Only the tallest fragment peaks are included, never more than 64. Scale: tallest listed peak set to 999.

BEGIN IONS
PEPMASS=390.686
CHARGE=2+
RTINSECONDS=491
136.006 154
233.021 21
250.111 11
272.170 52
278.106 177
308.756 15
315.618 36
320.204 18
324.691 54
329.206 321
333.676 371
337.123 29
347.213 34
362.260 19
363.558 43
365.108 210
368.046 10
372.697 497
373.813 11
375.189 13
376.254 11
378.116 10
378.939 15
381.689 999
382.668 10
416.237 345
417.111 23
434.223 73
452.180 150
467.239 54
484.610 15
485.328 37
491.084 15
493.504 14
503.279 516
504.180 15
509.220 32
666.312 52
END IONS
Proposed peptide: GGYSSGPR
Reliability: 99%
Other contenders: nothing close
Modifications: none; Elemental formula: C32H49N11O12; Theoretical neutral mass: 779.3562 Da; Explained intensity: 55%; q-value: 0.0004; Order taken from the database: P7-R8
Fragment annotation: {"a3": 250.111, "y2": 272.170, "b3": 278.106, "y3": 329.206, "y6^2": 333.676, "parent-H2O^2": 381.689, "y4": 416.237, "b5": 452.180, "y6": 666.312}

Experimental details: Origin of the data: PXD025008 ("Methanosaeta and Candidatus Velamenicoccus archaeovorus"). Sample conditions: run type: fraction series; organism: Methanosaeta and Candidatus Velamenicoccus archaeovorus (enrichment culture); material: cells; medium: methanogenic medium with limonene as carbon source; fraction: gel slice 10. Protease: trypsin. Spectra were acquired by CID fragmentation; the instrument was LTQ Orbitrap Velos.